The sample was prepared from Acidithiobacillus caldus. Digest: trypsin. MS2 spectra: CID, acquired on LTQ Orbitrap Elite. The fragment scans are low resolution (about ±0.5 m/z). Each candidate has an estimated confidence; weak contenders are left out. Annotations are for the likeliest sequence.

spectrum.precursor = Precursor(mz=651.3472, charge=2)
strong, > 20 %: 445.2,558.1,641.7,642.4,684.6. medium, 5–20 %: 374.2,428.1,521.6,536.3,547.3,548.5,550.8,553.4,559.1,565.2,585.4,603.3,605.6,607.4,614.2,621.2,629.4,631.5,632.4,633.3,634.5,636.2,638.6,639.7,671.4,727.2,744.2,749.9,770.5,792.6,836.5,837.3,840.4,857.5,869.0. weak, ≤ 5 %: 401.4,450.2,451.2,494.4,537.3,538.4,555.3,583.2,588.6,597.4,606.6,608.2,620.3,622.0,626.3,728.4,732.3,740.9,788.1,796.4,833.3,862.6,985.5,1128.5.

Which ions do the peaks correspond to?
374.2 -> y3 | 428.1 -> b4-NH3 | 445.2 -> b4 or y4 | 558.1 -> y5 | 559.1 -> y5 13C | 603.3 -> a5 | 614.2 -> b5-NH3 | 642.4 -> p-H2O^2 | 671.4 -> y6 | 727.2 -> b6-NH3 | 728.4 -> b6-NH3 13C | 857.5 -> y7 or b7 | 985.5 -> y8

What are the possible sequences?
1. QGMQWLLAQAR: near certain

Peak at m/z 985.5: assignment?
m/z 985.5 = y8; the last 8 residues (QWLLAQAR), charge 1+.

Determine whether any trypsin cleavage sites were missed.
The peptide contains none.

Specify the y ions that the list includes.
y3, y5, y6 and y8.